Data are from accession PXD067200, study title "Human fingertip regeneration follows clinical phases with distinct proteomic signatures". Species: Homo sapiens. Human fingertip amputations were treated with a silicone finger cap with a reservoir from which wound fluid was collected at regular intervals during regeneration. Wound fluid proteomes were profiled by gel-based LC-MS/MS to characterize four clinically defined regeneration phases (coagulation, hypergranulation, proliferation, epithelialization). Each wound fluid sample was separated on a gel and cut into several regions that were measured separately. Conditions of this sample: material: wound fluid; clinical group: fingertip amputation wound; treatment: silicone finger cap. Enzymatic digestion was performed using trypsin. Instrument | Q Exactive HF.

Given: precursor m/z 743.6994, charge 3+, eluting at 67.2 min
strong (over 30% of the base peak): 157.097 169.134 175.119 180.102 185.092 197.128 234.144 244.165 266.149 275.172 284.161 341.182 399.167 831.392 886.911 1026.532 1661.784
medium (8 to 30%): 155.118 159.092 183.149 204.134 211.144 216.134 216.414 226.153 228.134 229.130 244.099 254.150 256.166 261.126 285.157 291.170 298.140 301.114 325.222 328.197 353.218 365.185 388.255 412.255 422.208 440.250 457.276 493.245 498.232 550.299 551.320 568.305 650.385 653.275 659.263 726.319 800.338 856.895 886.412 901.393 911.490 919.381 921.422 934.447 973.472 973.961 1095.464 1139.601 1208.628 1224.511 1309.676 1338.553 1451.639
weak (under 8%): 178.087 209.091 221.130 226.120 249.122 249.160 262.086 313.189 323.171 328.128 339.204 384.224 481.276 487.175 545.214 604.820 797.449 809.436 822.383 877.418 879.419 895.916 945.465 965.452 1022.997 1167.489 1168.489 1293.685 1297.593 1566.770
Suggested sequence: SPVGVQPILNEH(+57.02)TFC(+57.02)AGMSK, probable, 90%
PTMs: carbamidomethylation on H12 and carbamidomethylation on C15
Formula: C96H153N27O30S2
Monoisotopic mass: 2228.0718 Da
Mass error: +2.0 ppm
Share of listed intensity explained: 54%
Bonds covered: 16 of 19
Protein: Haptoglobin (HP, P00738)
Order not fixed by the main ion series: S1-P2, P7-I8, S19-K20
Annotation: 234.144 [y2]; 365.185 [y3]; 422.208 [y4]; 493.245 [y5]; 653.275 [y6]; 800.338 [y7]; 901.393 [y8]; 1095.464 [y9]; 1224.511 [y10]; 1338.553 [y11]; 1451.639 [y12]; 726.319 [y12++]; 1661.784 [y14]; 831.392 [y14++]; 973.472 [y17++]; 1022.997 [y18++]; 185.092 [b2]; 284.161 [b3]; 341.182 [b4]; 440.250 [b5]; 568.305 [b6]; 216.134 [y2-H2O]; 822.383 [y14-H2O++]; 886.412 [y15-H2O++]; 886.911 [y15-NH3++]; 266.149 [b3-H2O]; 323.171 [b4-H2O]; 550.299 [b6-H2O]; 157.097 [a2]; 256.166 [a3]; 313.189 [a4]; 412.255 [a5]; 169.134 [int(PV-CO)]; 183.149 [int(PI-CO)]; 197.128 [int(PV)]; 211.144 [int(PI)]; 221.130 [int(TF-CO)]; 226.120 [int(QP)]; 228.134 [int(VQ)]; 249.122 [int(TF)]; 254.150 [int(PVG)]; 285.157 [int(GVQ)]; 339.204 [int(QPI)]; 353.218 [int(PVGV)]; 384.224 [int(VGVQ)]; 481.276 [int(PVGVQ)]